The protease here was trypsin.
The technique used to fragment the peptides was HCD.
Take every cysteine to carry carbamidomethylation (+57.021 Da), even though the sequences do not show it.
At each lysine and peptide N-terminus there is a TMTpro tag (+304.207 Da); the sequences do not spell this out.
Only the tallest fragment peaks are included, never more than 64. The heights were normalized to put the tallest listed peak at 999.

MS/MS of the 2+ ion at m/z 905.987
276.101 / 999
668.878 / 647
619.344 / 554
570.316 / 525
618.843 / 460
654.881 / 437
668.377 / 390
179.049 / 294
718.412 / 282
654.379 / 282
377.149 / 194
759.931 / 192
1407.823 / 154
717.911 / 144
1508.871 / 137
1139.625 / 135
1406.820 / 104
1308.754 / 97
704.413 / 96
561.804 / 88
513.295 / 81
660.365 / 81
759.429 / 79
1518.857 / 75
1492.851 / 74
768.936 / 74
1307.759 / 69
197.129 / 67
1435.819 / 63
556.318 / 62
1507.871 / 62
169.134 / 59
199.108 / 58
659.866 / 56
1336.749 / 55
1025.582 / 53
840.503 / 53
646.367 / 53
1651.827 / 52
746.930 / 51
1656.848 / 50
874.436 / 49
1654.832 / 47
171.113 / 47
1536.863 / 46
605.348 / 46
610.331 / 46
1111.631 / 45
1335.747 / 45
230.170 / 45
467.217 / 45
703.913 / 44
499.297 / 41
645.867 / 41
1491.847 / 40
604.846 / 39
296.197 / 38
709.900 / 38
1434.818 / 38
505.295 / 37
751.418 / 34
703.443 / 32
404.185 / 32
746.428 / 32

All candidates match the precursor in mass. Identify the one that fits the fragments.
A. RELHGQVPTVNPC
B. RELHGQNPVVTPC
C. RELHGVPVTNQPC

Answer: B

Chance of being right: 0.99
Peaks accounted for:
mz,ion
169.134,int(PV-CO)
171.113,int(TP-CO)
179.049,y1
197.129,int(PV)
199.108,int(TP)
276.101,y2
296.197,int(PVV)
377.149,y3
513.295,b6(2+)
561.804,b7-NH3(2+)
570.316,b7(2+)
610.331,b8-NH3(2+)
618.843,b8(2+)
619.344,b8(2+) M+1
659.866,b9-NH3(2+)
660.365,b9-NH3(2+) M+1
668.377,b9(2+)
703.443,b3
717.911,b10(2+)
759.429,b11-H2O(2+)
840.503,b4
1025.582,b6
1111.631,a7
1139.625,b7
1307.759,a9
1308.754,a9 M+1
1335.747,b9
1336.749,b9 M+1
1406.820,a10
1407.823,a10 M+1
1434.818,b10
1435.819,b10 M+1